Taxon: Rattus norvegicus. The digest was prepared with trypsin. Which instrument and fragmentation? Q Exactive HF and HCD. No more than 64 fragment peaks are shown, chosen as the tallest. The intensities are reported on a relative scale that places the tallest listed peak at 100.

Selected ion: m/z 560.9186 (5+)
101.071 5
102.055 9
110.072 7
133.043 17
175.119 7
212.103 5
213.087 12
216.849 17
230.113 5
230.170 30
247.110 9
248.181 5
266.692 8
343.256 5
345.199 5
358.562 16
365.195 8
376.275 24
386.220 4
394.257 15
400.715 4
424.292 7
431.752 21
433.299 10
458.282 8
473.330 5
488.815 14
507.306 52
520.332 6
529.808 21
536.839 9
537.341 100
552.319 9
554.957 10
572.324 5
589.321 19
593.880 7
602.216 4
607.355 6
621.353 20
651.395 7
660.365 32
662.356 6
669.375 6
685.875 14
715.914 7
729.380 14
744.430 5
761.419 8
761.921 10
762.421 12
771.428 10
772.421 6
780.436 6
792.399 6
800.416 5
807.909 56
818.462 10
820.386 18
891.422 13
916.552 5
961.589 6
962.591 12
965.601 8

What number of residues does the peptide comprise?
It contains 16 residues.

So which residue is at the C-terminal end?
Lysine (K).

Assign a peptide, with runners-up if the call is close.
1. (+229.16)-EAK(+229.16)PEPMEEDLPENK(+229.16)K(+229.16): secure, 99%

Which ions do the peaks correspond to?
376.275	y_1
424.292	y_3++
488.815	y_4++
537.341	y_5++
358.562	y_5+++
593.880	y_6++
651.395	y_7++
715.914	y_8++
780.436	y_9++
394.257	b_3++
507.306	b_5++
621.353	b_7++
685.875	b_8++
807.909	b_10++
771.428	y_9-H2O++
602.216	int(PMEED)
102.055	E immonium
230.170	cleaved tag

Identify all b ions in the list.
b3, b5, b7, b8 and b10.

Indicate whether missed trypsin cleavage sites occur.
Yes, 1; the enzyme did not cut after K15.